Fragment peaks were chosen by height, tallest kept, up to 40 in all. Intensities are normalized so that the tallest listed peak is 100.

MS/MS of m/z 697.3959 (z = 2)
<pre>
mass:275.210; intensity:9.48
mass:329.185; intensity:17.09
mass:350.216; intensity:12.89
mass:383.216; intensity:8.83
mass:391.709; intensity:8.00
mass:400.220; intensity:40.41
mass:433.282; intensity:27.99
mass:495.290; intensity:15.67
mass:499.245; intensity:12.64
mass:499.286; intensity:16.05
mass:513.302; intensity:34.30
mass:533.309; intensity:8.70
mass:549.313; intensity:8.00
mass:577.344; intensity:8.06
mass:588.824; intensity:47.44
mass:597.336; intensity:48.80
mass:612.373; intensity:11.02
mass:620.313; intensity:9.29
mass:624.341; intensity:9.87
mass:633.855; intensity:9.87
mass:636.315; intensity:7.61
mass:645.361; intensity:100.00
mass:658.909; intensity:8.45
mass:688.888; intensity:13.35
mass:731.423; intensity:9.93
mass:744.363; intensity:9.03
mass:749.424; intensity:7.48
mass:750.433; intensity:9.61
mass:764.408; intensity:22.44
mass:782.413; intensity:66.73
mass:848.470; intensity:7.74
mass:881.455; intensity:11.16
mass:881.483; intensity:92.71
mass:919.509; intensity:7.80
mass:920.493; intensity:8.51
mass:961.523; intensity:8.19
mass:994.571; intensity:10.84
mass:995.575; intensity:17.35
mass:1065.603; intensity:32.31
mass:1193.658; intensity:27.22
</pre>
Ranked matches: {"TVQAIVHPDTGKK": "99%"}
Modified residues: none | Molecular formula: C61H104N18O19 | Calculated mass: 1392.7725 Da | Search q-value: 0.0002 | Observed mass: 1392.777 Da | Residues the ladder does not order: T1-V2, P8-D9, T10-G11
Fragment annotation:
645.36  y6
881.48  y8
782.41  y7
597.34  y11 2+
588.82  y11-NH3 2+
400.22  b4
513.30  b5
1065.60  y10
433.28  y4
1193.66  y11
764.41  y7-H2O
329.19  b3
495.29  b5-H2O
688.89  prec-NH3 2+
612.37  b6
994.57  y9
731.42  b7-H2O
624.34  b12 2+
275.21  y2
533.31  y10 2+
961.52  b9
391.71  y7 2+
749.42  b7

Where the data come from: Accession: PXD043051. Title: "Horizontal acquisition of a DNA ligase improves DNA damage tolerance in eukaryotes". This one is from Adineta vaga. Sample details: material: whole animal soluble protein extract. The proteins were cleaved with trypsin. Acquisition instrument: timsTOF Pro.